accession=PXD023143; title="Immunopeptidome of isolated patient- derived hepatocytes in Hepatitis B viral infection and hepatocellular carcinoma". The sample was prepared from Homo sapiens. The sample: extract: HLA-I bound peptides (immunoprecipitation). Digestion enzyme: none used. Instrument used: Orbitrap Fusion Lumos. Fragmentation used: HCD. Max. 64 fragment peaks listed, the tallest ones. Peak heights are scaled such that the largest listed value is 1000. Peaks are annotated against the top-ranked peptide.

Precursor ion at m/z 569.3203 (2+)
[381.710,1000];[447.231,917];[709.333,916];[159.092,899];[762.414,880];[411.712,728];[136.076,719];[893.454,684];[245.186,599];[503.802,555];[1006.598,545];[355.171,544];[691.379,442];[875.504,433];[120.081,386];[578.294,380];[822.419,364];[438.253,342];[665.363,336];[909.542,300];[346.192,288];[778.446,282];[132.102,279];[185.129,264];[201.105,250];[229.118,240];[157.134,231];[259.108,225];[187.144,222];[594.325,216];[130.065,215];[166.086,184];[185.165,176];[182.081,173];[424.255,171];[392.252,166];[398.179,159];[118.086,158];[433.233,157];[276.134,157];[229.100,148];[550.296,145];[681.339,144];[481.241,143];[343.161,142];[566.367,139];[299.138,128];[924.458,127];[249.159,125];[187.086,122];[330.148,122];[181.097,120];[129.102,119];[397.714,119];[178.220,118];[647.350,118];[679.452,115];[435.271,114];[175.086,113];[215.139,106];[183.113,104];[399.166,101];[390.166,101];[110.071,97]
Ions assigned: 110.071 = imm(H) | 132.102 = y1 | 201.105 = a2 | 229.100 = b2 | 245.186 = y2 | 330.148 = b3 | 355.171 = b6²⁺ | 411.712 = b7²⁺ | 435.271 = int LHIA | 447.231 = b8²⁺ | 481.241 = int TELH | 503.802 = y9²⁺ | 566.367 = y5 | 578.294 = int PTELH | 679.452 = y6 | 681.339 = a6 | 691.379 = int PTELHI | 709.333 = b6 | 822.419 = b7 | 893.454 = b8 | 909.542 = y8 | 1006.598 = y9
Proposed peptides:
* MPTELHIALL 0.99
PTMs: none; Chemical formula: C52H88N12O14S; Calculated monoisotopic mass: 1136.6264 Da; Error: -0.3 ppm; From protein: Aldehyde oxidase (AOX1, Q06278); Location: 1244-1253; Organism: Homo sapiens; Measured neutral mass: 1136.626 Da